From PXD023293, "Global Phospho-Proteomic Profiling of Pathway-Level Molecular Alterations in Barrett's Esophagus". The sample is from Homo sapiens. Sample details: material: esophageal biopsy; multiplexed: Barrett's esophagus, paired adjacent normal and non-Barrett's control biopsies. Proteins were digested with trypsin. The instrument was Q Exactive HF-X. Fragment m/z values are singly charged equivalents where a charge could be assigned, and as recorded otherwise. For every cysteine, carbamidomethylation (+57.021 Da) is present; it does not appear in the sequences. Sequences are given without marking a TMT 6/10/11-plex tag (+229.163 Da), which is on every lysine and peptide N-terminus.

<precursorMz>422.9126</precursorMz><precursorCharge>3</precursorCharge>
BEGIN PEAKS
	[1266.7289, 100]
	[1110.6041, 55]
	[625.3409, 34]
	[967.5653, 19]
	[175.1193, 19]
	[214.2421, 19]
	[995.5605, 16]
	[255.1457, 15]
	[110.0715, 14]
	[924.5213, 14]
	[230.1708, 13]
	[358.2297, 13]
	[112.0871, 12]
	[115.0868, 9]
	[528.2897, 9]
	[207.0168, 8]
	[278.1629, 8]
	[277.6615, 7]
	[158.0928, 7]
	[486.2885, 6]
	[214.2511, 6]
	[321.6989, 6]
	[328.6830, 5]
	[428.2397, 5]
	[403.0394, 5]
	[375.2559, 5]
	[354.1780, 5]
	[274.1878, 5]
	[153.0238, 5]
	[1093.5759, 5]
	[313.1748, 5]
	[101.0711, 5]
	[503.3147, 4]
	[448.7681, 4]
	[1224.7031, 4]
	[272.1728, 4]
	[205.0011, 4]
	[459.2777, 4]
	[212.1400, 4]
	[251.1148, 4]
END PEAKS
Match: GARQPQQPR
Certainty: 98%
Alternative assignments: none
Mods: only the fixed ones
Theoretical neutral mass: 1265.7156 Da
Explained intensity: 57%
Cleavages seen: 5 of 8
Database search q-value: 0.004
Taxon: Homo sapiens
Neutral mass: 1265.716 Da
Stretches of unproven order: G1-A2, R3-Q4
Fragment matches: 101.0711 = imm(Q) | 112.0871 = imm(R-NH3) | 158.0928 = y1-NH3 | 175.1193 = y1 | 230.1708 = cleaved tag | 255.1457 = y2-NH3 | 272.1728 = y2 | 313.1748 = y5^2 | 321.6989 = b4^2 | 354.1780 = QPQ internal | 358.2297 = b2 | 528.2897 = y4 | 625.3409 = y5 | 967.5653 = a7 | 995.5605 = b7 | 1266.7289 = p